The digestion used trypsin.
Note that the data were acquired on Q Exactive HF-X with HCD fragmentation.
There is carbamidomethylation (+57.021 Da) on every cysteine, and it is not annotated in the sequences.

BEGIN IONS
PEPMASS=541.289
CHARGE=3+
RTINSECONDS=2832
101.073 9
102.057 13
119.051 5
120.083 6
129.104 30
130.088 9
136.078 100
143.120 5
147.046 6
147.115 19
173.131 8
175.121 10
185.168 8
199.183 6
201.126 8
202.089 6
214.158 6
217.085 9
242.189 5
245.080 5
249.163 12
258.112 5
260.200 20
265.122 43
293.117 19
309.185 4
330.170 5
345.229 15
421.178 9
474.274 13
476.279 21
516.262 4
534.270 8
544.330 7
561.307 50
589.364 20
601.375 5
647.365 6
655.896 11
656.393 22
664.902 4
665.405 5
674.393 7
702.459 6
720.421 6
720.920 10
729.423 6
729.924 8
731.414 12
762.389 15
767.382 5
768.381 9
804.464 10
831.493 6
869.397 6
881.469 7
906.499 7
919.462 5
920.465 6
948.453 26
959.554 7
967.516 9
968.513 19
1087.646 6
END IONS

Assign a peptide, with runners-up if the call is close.
ERFTLDEGLSEAVR (prob. 0.90)

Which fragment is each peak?
y1 = 175.121; y3 = 345.229; y4 = 474.274; y5 = 561.307; y6 = 674.393; y7 = 731.414; b4 = 534.270; b5 = 647.365; b6 = 762.389; b8 = 948.453; b4-H2O = 516.262; a1 = 102.057; a8 = 920.465; internal TLD = 330.170; immonium F = 120.083
Likely co-fragmented peptide: YEQIKQELLSEIK, 3+, precursor 540.98. Ions: y1 = 147.115; y2 = 260.200; b2 = 293.117; b3 = 421.178; y4 = 476.279; y5 = 589.364; y7 = 831.493; b7 = 919.462; y8 = 959.554; y9 = 1087.646